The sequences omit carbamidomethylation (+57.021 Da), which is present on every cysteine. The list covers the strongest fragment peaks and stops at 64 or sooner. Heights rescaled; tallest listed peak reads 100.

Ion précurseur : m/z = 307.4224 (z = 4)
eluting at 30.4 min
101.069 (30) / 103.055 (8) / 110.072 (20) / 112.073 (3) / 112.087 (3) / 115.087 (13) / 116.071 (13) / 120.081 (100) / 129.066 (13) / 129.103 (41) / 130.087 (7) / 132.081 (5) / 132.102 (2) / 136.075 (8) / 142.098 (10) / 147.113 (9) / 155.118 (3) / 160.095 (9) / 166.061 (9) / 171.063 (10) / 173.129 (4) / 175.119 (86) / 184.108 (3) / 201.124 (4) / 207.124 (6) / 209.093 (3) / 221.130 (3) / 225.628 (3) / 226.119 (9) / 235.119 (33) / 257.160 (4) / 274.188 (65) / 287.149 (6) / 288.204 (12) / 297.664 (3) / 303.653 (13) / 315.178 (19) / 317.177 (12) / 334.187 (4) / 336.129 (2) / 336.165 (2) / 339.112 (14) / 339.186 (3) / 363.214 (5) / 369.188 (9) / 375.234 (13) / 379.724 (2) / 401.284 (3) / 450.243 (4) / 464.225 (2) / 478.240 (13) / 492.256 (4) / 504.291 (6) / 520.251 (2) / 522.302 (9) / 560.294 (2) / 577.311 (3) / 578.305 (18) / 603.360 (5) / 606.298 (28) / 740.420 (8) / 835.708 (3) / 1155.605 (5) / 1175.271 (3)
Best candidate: GADKPHVFTVR (confidence 99%)
Modified residues: none | Molecular formula: C55H87N17O15 | Theoretical neutral mass: 1225.6568 Da | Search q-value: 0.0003 | Protein match: Coenzyme A disulfide reductase (TPE_2679, S6A585) | Location: 126-136 | Precursor neutral mass: 1225.660 Da
Interpreted peaks: a2 = 101.07, imm. H = 110.07, imm. R-NH3 = 112.09, imm. F = 120.08, b2 = 129.07, TV-CO internal = 173.13, y1 = 175.12, TV internal = 201.12, b5-H2O(2+) = 226.12, b5(2+) = 235.12, y2-NH3 = 257.16, y2 = 274.19, b6(2+) = 303.65, PHV internal = 334.19, KPH internal = 363.21, y3 = 375.23, y6(2+) = 379.72, DKPH internal = 478.24, y4-H2O = 504.29, y4 = 522.30, a6 = 578.31, y5-H2O = 603.36, b6 = 606.30, y6-H2O = 740.42

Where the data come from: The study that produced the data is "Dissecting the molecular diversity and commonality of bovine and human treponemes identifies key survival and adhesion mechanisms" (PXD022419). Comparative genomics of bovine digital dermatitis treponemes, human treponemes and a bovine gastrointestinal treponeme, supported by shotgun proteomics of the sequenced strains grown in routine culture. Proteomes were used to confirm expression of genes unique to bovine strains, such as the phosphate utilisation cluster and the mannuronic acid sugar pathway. Sample details: organism: Treponema pedis; material: cell pellet. Digestion of the proteins employed trypsin. Spectra were acquired on Q Exactive.